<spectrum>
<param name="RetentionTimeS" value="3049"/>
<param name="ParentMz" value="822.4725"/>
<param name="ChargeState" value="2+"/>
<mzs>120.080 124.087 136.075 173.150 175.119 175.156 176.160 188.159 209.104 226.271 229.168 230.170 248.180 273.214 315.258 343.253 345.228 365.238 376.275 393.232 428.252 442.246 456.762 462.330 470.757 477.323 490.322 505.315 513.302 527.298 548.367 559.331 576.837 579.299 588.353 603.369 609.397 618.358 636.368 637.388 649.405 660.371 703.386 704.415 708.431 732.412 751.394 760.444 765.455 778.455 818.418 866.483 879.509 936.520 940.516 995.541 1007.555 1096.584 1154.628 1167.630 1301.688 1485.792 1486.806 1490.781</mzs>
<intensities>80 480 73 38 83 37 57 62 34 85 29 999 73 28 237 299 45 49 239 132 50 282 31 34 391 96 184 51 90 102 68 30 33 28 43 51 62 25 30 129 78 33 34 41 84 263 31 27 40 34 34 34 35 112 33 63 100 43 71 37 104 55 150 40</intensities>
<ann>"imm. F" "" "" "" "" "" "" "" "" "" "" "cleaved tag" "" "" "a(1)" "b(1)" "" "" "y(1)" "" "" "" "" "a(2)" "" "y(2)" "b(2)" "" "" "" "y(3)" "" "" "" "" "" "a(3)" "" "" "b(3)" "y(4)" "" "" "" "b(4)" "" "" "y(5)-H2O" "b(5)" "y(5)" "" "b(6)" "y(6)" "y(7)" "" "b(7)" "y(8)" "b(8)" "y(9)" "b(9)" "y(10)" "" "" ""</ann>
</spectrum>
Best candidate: (+229.16)-IFFAGTETATK(+229.16)
Confidence in the match: 0.99
Lower-ranked matches: none in contention
Chemical formula: C71[13C]8H124N14[15N]2O21; Monoisotopic mass: 1642.9336 Da; Cleavages seen: 10 of 10; From protein: Amine oxidase [flavin-containing] A (MAOA, P21397); Organism: Homo sapiens; Observed mass: 1642.930 Da

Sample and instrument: Organism of origin: Homo sapiens. Recorded for this sample: strain: SaOS-2; material: osteosarcoma cells; tmt mix: MST4 overexpression and empty vector control, three replicates each. The proteins underwent trypsin digestion. Data were collected with HCD fragmentation on Orbitrap Fusion.